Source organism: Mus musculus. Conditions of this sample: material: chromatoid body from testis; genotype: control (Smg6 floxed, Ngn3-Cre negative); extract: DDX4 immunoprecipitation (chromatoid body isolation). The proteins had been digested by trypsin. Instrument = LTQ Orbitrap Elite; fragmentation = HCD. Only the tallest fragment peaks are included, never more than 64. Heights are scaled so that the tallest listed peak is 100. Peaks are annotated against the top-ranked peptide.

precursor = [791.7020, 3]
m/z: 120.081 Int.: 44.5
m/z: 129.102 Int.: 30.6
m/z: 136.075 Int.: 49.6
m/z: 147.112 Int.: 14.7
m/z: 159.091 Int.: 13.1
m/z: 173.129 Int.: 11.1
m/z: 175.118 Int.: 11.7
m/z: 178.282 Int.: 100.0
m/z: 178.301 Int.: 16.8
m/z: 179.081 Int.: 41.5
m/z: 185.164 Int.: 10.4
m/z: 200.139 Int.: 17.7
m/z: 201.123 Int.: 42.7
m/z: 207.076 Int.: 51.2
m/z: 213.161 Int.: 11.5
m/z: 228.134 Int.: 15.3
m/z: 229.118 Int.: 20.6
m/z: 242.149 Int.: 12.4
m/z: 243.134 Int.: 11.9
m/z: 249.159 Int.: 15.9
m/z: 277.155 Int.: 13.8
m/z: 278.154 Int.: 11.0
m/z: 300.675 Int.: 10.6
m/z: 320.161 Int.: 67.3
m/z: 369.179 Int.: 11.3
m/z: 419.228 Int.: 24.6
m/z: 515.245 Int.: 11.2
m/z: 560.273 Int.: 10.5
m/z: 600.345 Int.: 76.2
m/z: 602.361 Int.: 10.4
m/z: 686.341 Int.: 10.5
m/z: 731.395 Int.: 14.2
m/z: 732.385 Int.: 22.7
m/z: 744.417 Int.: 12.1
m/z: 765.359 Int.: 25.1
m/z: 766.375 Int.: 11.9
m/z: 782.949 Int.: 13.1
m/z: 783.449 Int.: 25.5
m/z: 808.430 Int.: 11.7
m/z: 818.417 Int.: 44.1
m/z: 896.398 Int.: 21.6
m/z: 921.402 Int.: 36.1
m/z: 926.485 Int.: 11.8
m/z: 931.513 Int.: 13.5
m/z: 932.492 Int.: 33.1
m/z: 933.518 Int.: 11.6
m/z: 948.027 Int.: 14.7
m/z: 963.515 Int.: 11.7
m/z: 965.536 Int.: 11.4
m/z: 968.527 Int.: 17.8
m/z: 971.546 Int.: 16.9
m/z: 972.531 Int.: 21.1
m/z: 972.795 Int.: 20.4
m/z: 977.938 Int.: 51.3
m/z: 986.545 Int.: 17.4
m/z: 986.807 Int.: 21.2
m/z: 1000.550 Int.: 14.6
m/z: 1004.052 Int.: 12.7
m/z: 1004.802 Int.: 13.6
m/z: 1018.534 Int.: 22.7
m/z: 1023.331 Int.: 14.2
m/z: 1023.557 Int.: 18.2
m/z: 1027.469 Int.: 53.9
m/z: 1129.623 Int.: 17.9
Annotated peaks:
120.081 → imm. F
129.102 → y1-H2O
136.075 → imm. Y
147.112 → y1
179.081 → a1
207.076 → b1
278.154 → y2
320.161 → b2
419.228 → b3
765.359 → y7
896.398 → y8
921.402 → y16 2+
977.938 → y17 2+
1027.469 → y18 2+
Peptide: [Carbamyl]-YLVLDEADRMLDMGFGPEMK
Posterior probability: 0.40
Neutral mass: 2372.084 Da